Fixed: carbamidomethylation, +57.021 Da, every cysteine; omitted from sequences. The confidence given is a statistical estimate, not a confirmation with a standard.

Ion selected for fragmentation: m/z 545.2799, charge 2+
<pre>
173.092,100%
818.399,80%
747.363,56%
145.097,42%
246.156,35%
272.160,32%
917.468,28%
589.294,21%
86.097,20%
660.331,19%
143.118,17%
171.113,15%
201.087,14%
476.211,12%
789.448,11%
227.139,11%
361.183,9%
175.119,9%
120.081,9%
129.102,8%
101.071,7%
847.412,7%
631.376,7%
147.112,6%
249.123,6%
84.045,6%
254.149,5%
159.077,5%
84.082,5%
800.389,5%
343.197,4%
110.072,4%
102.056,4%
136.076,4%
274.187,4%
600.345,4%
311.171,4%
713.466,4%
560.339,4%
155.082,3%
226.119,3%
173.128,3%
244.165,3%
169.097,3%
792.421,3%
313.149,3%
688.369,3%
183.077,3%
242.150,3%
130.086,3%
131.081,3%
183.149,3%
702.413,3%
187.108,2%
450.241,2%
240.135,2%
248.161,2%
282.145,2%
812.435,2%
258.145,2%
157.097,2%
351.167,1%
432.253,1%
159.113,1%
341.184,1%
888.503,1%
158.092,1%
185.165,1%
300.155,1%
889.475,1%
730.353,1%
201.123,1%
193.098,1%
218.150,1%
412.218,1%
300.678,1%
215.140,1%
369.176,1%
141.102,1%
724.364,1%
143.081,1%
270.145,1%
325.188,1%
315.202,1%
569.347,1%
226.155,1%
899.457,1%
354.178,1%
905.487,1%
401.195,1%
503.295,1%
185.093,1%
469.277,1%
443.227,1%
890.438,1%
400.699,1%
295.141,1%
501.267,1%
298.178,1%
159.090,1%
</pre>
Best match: TAVASAIDDAR, probability 99%
Precursor error: -0.9 ppm | Backbone bonds with an ion: 9 of 10 | Source protein: Phosphoglucosamine mutase (glmM, A0A3G8M6A3) | Position in protein: 388-398 | Precursor neutral mass: 1088.545 Da
Labelled peaks: b2 = 173.092 | y8 = 818.399 | y7 = 747.363 | a2 = 145.097 | y2 = 246.156 | b3 = 272.160 | y9 = 917.468 | y5 = 589.294 | immonium L/I = 86.097 | y6 = 660.331 | internal-AV-CO = 143.118 | internal-AV = 171.113 | y4 = 476.211 | y3 = 361.183 | y1 = 175.119 | b3-H2O = 254.149 | internal-AS = 159.077 | y8-H2O = 800.389 | b4 = 343.197 | b2-H2O = 155.082 | a3 = 244.165 | internal-AVA = 242.150 | internal-AS-CO = 131.081 | internal-VAS-H2O = 240.135 | internal-VAS = 258.145 | y1-NH3 = 158.092 | internal-AID = 300.155 | b5-H2O = 412.218 | b4-H2O = 325.188 | a4 = 315.202 | y9-H2O = 899.457 | y8-NH3++ = 401.195 | y8-H2O++ = 400.699 | b6 = 501.267

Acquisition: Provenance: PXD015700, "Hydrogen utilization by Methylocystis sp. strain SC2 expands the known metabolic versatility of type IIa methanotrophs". Species of origin: Methylocystis hydrogenophila. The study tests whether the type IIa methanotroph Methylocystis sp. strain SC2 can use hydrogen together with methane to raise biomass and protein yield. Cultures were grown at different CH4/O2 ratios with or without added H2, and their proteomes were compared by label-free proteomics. Sample details: strain: SC2; material: cells. The digest was prepared with trypsin. Spectra from Q Exactive.